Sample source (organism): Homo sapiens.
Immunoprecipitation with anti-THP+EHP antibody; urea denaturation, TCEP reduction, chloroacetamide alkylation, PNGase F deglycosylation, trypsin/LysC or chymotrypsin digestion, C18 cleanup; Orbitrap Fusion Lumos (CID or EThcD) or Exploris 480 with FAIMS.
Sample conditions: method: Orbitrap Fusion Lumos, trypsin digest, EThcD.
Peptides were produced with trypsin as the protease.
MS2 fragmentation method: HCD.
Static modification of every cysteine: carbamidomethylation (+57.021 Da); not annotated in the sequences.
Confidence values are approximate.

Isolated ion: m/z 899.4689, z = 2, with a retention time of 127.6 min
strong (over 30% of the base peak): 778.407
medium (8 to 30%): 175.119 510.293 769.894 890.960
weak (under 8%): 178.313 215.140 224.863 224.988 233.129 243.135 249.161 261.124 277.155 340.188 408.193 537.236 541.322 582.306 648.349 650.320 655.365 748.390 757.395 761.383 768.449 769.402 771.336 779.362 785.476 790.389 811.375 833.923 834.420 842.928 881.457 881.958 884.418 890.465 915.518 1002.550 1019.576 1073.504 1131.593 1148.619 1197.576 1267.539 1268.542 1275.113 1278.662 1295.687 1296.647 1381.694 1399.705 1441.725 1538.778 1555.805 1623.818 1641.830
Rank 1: LEPYFESFINNLRR
Match confidence: very strong, 99%
Chemical formula: C83H124N22O23
Theoretical neutral mass: 1796.9210 Da
Error: +1.3 ppm
Share of listed intensity explained: 87%
Bond coverage: 8 of 13
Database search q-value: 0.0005
From protein: Keratin, type II cytoskeletal 1 (KRT1, P04264)
Protein's organism: Homo sapiens
Peak identities: 175.119 [y1], 215.140 [a2], 233.129 [PY-CO internal], 243.135 [b2], 261.124 [PY internal], 340.188 [b3], 408.193 [PYF internal], 510.293 [y8++], 537.236 [EPYF internal], 541.322 [y4-NH3], 648.349 [y10++], 650.320 [b5], 655.365 [y5-NH3], 768.449 [y6-NH3], 769.402 [y12-H2O++], 769.894 [y12-NH3++], 771.336 [PYFESF internal], 778.407 [y12++], 779.362 [b6], 785.476 [y6], 833.923 [y13-H2O++], 834.420 [y13-NH3++], 842.928 [y13++], 890.465 [parent-H2O++], 890.960 [parent-NH3++], 915.518 [y7-NH3], 1002.550 [y8-NH3], 1019.576 [y8], 1131.593 [y9-NH3], 1148.619 [y9], 1278.662 [y10-NH3], 1295.687 [y10], 1441.725 [y11-NH3], 1538.778 [y12-NH3], 1555.805 [y12], 1623.818 [b13]